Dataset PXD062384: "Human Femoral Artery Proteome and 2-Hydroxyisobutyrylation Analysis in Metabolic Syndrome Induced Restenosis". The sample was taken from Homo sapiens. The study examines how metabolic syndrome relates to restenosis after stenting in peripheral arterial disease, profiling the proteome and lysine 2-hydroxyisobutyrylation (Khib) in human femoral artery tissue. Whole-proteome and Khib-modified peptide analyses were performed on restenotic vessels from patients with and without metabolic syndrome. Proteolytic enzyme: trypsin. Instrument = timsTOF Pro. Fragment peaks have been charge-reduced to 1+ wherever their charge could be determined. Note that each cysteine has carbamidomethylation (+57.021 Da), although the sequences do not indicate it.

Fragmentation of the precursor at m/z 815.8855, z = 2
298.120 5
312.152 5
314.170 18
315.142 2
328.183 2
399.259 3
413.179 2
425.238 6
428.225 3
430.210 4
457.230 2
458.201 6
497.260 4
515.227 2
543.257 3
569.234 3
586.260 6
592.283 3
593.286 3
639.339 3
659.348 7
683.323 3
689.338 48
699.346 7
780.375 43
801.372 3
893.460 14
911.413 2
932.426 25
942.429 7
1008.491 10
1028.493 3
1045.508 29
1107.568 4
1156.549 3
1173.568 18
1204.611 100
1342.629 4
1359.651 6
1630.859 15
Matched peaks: 592.283 = y5, 689.338 = y6 +P, 932.426 = y8 +DQ, 1045.508 = y9 +L, 1173.568 = y10 +Q, 1359.651 = y11 +W, 780.375 = y13(2+) +AE, 458.201 = b4, 586.260 = b5 +Q, 699.346 = b6 +L, 942.429 = b8 +DQ, 1028.493 = y9-NH3, 1156.549 = y10-NH3, 1342.629 = y11-NH3, 569.234 = b5-NH3, 430.210 = a4, 515.227 = internal AEWQ, 543.257 = internal WQLD
Matches:
1. AAEWQLDQPSWSGR 99%
Precursor mass error: +1.8 ppm; Bonds covered: 7 of 13; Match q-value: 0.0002; Organism: Homo sapiens; Residues whose order the peaks leave open: A2-E3, D7-Q8, S10-R14